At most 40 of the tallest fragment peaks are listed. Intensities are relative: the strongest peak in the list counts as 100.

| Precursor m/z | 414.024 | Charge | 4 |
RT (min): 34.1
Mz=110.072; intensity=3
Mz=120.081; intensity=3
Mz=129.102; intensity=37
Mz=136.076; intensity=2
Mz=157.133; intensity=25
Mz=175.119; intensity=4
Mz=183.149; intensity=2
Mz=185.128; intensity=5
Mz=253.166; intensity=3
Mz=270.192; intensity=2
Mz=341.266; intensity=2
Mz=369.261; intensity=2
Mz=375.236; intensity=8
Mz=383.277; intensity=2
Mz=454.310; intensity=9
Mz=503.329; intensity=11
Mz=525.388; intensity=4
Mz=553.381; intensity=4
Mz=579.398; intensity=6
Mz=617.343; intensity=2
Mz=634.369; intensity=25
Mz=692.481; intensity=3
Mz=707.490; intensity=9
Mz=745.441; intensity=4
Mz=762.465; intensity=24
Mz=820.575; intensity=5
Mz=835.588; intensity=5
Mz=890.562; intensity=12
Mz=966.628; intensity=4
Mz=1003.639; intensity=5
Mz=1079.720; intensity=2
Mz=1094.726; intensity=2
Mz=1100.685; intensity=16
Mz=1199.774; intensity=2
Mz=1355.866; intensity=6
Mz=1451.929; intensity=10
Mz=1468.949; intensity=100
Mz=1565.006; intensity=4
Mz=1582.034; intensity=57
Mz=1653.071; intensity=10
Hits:
  ALIRVPLKKMKSIR 99%
PTMs: none
Elemental formula: C75H141N23O16S
Calculated monoisotopic mass: 1652.0647 Da
Bond coverage: 12 of 13
Source protein: Gastricsin (Pgc, Q9D7R7)
Organism: Mus musculus
Neutral mass: 1652.067 Da
Order not shown by the fragments: S12-I13
Matched peaks: 1468.949 (y12), 1582.034 (y13), 634.369 (y5), 157.133 (a2), 762.465 (y6), 890.562 (y7), 503.329 (y4), 1653.071 (precursor), 1451.929 (y12-NH3), 454.310 (b4), 375.236 (y3), 1355.866 (y11), 1003.639 (y8), 185.128 (b2), 553.381 (b5), 175.119 (y1), 745.441 (y6-NH3), 525.388 (a5), 1565.006 (y13-NH3), 369.261 (int(IRV)), 270.192 (y2-H2O), 1199.774 (y10), 383.277 (int(LIR)), 617.343 (y5-NH3)

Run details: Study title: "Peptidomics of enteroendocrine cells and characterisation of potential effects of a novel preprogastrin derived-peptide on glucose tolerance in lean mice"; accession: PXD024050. Sample: Mus musculus. Data were acquired on peptides that had not been treated with a protease. Mass spectrometer: Q Exactive.